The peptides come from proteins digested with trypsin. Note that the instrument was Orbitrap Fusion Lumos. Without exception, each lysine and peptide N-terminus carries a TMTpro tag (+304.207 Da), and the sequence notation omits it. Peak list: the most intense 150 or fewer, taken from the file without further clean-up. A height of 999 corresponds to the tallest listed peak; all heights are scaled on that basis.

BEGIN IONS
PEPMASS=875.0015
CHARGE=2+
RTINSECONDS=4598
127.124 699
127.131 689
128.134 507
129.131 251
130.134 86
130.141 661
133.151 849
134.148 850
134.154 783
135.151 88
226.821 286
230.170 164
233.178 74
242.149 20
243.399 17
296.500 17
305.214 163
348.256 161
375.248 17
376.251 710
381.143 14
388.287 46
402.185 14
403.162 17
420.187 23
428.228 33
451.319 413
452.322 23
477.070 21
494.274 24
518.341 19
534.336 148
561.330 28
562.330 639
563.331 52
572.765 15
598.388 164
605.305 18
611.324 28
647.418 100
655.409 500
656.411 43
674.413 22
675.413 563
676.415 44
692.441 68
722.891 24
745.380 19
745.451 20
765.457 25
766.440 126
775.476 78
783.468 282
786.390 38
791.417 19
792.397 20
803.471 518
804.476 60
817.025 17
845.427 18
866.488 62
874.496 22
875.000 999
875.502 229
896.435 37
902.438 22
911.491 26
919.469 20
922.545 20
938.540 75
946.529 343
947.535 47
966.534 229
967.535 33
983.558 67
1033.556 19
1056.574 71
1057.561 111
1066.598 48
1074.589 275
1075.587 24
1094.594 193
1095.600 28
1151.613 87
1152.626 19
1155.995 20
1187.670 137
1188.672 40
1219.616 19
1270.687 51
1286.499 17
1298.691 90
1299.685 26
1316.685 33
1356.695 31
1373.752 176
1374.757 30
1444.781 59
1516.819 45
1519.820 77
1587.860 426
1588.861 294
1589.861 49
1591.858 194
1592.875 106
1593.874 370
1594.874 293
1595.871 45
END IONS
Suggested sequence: AWIQYQGFK
Confidence: 99%
Modifications: only the fixed ones; Error: -1.3 ppm; Intensity explained: 80%; Bond coverage: 8 of 8; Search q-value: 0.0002; Observed mass: 1747.988 Da
Peak assignments: 127.124 -> reporter ion, 127.131 -> reporter ion, 128.134 -> reporter ion, 129.131 -> reporter ion, 130.134 -> reporter ion, 130.141 -> reporter ion, 133.151 -> reporter ion, 134.148 -> reporter ion, 134.154 -> reporter ion, 135.151 -> reporter ion, 242.149 -> internal IQ, 305.214 -> whole tag, 348.256 -> a(1)+, 376.251 -> b(1)+, 420.187 -> internal QYQ, 428.228 -> internal WIQ, 451.319 -> y(1)+, 452.322 -> y(1)+ isotope, 534.336 -> a(2)+, 562.330 -> b(2)+, 563.331 -> b(2)+ isotope, 598.388 -> y(2)+, 647.418 -> a(3)+, 655.409 -> y(3)+, 656.411 -> y(3)+ isotope, 675.413 -> b(3)+, 676.415 -> b(3)+ isotope, 765.457 -> y(4)-H2O+, 766.440 -> y(4)-NH3+, 775.476 -> a(4)+, 783.468 -> y(4)+, 803.471 -> b(4)+, 804.476 -> b(4)+ isotope, 866.488 -> precursor-NH3++, 875.000 -> precursor++, 875.502 -> precursor++ isotope, 938.540 -> a(5)+, 946.529 -> y(5)+, 947.535 -> y(5)+ isotope, 966.534 -> b(5)+, 967.535 -> b(5)+ isotope, 1057.561 -> y(6)-NH3+, 1066.598 -> a(6)+, 1074.589 -> y(6)+, 1075.587 -> y(6)+ isotope, 1094.594 -> b(6)+, 1095.600 -> b(6)+ isotope, 1151.613 -> b(7)+, 1152.626 -> b(7)+ isotope, 1187.670 -> y(7)+, 1188.672 -> y(7)+ isotope, 1270.687 -> a(8)+, 1298.691 -> b(8)+, 1299.685 -> b(8)+ isotope, 1373.752 -> y(8)+, 1374.757 -> y(8)+ isotope